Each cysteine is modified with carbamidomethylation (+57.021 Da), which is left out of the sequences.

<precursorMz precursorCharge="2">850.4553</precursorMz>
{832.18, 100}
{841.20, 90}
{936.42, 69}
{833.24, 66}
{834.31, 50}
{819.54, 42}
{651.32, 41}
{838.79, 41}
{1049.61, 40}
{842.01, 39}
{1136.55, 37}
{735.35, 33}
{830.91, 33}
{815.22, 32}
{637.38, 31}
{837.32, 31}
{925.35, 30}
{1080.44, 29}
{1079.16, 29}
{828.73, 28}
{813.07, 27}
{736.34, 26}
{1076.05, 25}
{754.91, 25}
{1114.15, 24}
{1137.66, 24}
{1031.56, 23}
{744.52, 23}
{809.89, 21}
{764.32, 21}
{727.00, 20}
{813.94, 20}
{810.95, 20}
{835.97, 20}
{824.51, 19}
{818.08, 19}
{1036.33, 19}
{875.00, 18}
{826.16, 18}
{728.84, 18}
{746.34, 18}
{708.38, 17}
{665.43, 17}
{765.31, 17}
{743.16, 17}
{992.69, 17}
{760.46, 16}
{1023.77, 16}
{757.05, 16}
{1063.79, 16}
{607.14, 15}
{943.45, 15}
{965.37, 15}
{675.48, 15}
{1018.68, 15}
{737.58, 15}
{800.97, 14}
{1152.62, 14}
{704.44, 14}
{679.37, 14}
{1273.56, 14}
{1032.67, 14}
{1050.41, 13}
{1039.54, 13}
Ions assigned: y6 at 607.14, y7 at 708.38, y8 at 837.32, y9 at 936.42, y10 at 1049.61, y11 at 1136.55, y12 at 1273.56, y12 2+ at 637.38, y14 2+ at 744.52, y15 2+ at 800.97, b6 at 651.32, b7 at 764.32, y10-H2O at 1031.56, b7-H2O at 746.34, parent-H2O 2+ at 841.20, y10-H2O 13C at 1032.67, y10 13C at 1050.41, y11 13C at 1137.66
Peptide: VLVDHSIVETFAQGGK [very strong, 99%]
Modifications: none
Calculated monoisotopic mass: 1698.8941 Da
Explained intensity: 32%
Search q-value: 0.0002
Organism: Ceratopteris richardii
Residues whose order the peaks leave open: V3-D4, F11-K16

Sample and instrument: The sample under study is from Ceratopteris richardii. Sample conditions: run type: fraction series; material: frond extract; extract: native extract, size exclusion chromatography. The digestion used trypsin. Spectra were acquired on Orbitrap Fusion. Fragment masses are of low resolution, good to about 0.5 m/z.